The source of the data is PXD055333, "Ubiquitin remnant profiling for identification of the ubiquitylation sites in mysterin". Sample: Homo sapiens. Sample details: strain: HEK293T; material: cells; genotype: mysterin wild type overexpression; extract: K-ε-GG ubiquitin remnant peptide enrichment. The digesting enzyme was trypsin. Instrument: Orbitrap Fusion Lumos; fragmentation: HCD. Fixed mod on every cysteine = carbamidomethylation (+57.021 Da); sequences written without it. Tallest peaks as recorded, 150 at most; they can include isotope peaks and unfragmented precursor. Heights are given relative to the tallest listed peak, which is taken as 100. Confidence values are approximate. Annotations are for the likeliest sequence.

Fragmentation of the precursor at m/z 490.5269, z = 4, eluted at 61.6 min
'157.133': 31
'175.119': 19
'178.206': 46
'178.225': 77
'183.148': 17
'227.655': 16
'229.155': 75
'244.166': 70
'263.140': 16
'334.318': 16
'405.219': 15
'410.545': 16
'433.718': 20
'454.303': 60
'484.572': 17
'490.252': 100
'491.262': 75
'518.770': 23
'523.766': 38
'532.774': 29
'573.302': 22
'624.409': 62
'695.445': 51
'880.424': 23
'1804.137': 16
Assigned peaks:
a2	157.133
y4++	227.655
y2	244.166
b8++	433.718
y4	454.303
b10-H2O++	523.766
b10++	532.774
b11-H2O++	573.302
y6	624.409
y7	695.445
Top hit: ALK[+114.0429]MHGGGPTVTAGLPLPK
Estimated probability: 0.90
PTMs: a diglycine remnant of ubiquitin on K3
Elemental formula: C87H147N25O24S
Calculated monoisotopic mass: 1958.0772 Da
Matched intensity: 42%
Bond coverage: 6 of 18
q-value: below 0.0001
Protein match: C-1-tetrahydrofolate synthase, cytoplasmic (MTHFD1, P11586)
Residues: 703-721
Protein's organism: Homo sapiens
Neutral mass: 1958.078 Da
Stretches of unproven order: A1-G8, P9-T10, V11-T12, G14-L15, P16-L17, P18-K19